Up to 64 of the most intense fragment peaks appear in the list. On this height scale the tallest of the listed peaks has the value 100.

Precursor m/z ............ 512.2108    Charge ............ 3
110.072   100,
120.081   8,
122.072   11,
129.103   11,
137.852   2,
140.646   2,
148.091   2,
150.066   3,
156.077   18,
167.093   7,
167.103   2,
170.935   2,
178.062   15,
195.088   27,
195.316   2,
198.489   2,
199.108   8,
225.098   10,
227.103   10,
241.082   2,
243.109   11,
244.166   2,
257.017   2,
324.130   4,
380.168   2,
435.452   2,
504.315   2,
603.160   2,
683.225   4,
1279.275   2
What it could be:
- GHEEDDVPEFHSH (0.99)
PTMs: none; Monoisotopic mass: 1533.6120 Da; Explained intensity: 76%; Cleavages seen: 6 of 12; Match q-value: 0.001; Measured neutral mass: 1533.611 Da; Cleavage: one end was not made by the enzyme; Stretches of unproven order: G1-H2, E4-D6, V7-F10
Ion assignments: 156.077: y1 +H, 243.109: y2 +S, 380.168: y3 +H, 195.088: b2 +GH, 324.130: b3 +E, 683.225: b6 +EDD, 225.098: y2-H2O, 167.093: a2, 199.108: internal PE-CO, 227.103: internal PE, 110.072: immonium H, 120.081: immonium F

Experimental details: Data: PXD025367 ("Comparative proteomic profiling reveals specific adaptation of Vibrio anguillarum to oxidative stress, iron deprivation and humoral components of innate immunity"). Sample conditions: organism: Vibrio anguillarum. The protease here was trypsin. Mass spectrometer Q Exactive, fragmentation HCD.